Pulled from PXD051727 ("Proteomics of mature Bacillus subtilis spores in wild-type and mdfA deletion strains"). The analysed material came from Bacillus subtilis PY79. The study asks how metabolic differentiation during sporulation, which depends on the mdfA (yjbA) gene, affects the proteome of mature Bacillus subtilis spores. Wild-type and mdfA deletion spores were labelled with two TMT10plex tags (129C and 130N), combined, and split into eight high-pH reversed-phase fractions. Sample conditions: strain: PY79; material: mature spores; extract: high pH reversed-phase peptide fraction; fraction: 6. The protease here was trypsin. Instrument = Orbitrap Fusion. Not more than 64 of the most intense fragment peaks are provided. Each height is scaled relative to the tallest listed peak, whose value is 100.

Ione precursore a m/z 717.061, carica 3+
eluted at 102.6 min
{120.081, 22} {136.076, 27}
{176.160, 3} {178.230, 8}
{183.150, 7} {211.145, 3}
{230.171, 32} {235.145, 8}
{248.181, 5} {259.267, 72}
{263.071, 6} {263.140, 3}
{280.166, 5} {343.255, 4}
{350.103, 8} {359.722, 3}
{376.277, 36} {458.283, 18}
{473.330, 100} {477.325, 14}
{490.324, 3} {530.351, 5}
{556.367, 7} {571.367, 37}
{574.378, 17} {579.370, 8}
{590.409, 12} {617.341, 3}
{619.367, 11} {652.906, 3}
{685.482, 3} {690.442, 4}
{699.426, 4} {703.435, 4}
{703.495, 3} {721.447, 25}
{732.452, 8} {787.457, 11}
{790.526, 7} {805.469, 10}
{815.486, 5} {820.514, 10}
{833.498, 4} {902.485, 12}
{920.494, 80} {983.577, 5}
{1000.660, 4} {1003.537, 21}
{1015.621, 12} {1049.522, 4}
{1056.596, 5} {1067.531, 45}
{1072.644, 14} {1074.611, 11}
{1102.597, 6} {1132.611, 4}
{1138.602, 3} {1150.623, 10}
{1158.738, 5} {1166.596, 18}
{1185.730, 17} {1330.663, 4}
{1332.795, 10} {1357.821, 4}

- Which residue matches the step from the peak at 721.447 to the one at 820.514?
  The gap comes to 99.067. The residue that fits is valine (V), residue mass 99.068.

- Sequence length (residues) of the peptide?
  Residue count: 14.

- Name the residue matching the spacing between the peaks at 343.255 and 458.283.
  With a residue mass of 115.027, aspartate (D) matches the gap of 115.028.

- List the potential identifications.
  (tmt)-IDLFSDM(ox)VYVFTPK(tmt) (secure)

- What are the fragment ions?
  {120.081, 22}[imm(F)] {136.076, 27}[imm(Y)]
{176.160, 3}[none] {178.230, 8}[none]
{183.150, 7}[none] {211.145, 3}[none]
{230.171, 32}[whole tag] {235.145, 8}[internal-VY-CO]
{248.181, 5}[none] {259.267, 72}[none]
{263.071, 6}[internal-DM(ox)] {263.140, 3}[internal-VY]
{280.166, 5}[none] {343.255, 4}[b1]
{350.103, 8}[internal-SDM(ox)] {359.722, 3}[none]
{376.277, 36}[y1] {458.283, 18}[b2]
{473.330, 100}[y2] {477.325, 14}[none]
{490.324, 3}[none] {530.351, 5}[none]
{556.367, 7}[y3-H2O] {571.367, 37}[b3]
{574.378, 17}[y3] {579.370, 8}[none]
{590.409, 12}[none] {617.341, 3}[none]
{619.367, 11}[none] {652.906, 3}[none]
{685.482, 3}[none] {690.442, 4}[none]
{699.426, 4}[none] {703.435, 4}[y4-H2O]
{703.495, 3}[none] {721.447, 25}[y4]
{732.452, 8}[none] {787.457, 11}[b5-H2O]
{790.526, 7}[none] {805.469, 10}[b5]
{815.486, 5}[none] {820.514, 10}[y5]
{833.498, 4}[none] {902.485, 12}[b6-H2O]
{920.494, 80}[b6] {983.577, 5}[y6]
{1000.660, 4}[none] {1003.537, 21}[b7-CH4SO]
{1015.621, 12}[none] {1049.522, 4}[b7-H2O]
{1056.596, 5}[none] {1067.531, 45}[b7]
{1072.644, 14}[none] {1074.611, 11}[none]
{1102.597, 6}[b8-CH4SO] {1132.611, 4}[none]
{1138.602, 3}[a8] {1150.623, 10}[none]
{1158.738, 5}[none] {1166.596, 18}[b8]
{1185.730, 17}[none] {1330.663, 4}[none]
{1332.795, 10}[none] {1357.821, 4}[none]
Likely co-fragmented peptide: (tmt)-FIELTTSEPISILTK(tmt) (3+), giving y2 = 477.325 | b2 = 490.324 | y3 = 590.409 | b3 = 619.367 | y4 = 703.495 | b4 = 732.452 | y5 = 790.526 | b5 = 833.498 | y7 = 1000.660 | b8 = 1150.623